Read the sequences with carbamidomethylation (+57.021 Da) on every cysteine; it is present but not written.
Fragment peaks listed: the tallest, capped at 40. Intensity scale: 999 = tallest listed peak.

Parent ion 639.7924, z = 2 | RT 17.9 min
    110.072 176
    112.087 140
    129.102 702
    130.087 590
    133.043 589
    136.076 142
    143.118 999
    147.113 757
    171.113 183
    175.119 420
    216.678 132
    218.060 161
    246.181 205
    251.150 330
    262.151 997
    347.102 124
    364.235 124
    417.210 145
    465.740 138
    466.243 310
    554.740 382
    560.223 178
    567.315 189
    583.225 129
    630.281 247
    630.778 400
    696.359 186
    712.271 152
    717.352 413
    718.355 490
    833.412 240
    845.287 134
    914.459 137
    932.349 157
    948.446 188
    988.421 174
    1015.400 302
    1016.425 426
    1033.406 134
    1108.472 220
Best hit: GICDHEGYTVK (99%)
Elemental formula: C54H83N15O19S; Error: -0.6 ppm; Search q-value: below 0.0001; Protein match: Aspartate aminotransferase (EmuJ_000778900, A0A068Y5Z4); Species: Echinococcus multilocularis; Order not shown by the fragments: G1-I2, G7-Y8
Assigned peaks:
    110.072 176 <imm H>
    112.087 140 <?>
    129.102 702 <y1-H2O>
    130.087 590 <y1-NH3>
    133.043 589 <imm C(cam)>
    136.076 142 <imm Y>
    143.118 999 <a2>
    147.113 757 <y1>
    171.113 183 <b2>
    175.119 420 <?>
    216.678 132 <?>
    218.060 161 <?>
    246.181 205 <y2>
    251.150 330 <?>
    262.151 997 <?>
    347.102 124 <?>
    364.235 124 <?>
    417.210 145 <y7^2+>
    465.740 138 <?>
    466.243 310 <?>
    554.740 382 <y9^2+>
    560.223 178 <?>
    567.315 189 <y5>
    583.225 129 <b5>
    630.281 247 <?>
    630.778 400 <precursor-H2O^2+>
    696.359 186 <y6>
    712.271 152 <b6>
    717.352 413 <?>
    718.355 490 <?>
    833.412 240 <y7>
    845.287 134 <?>
    914.459 137 <?>
    932.349 157 <b8>
    948.446 188 <y8>
    988.421 174 <?>
    1015.400 302 <b9-H2O>
    1016.425 426 <?>
    1033.406 134 <b9>
    1108.472 220 <y9>

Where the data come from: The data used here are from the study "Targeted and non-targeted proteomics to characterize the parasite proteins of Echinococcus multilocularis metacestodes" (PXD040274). Biological source: Echinococcus multilocularis. Recorded for this sample: material: metacestode vesicle tissue; method: nanoLC C18, Q Exactive, data-dependent label-free. The enzyme used for digestion was trypsin. Fragmentation: HCD.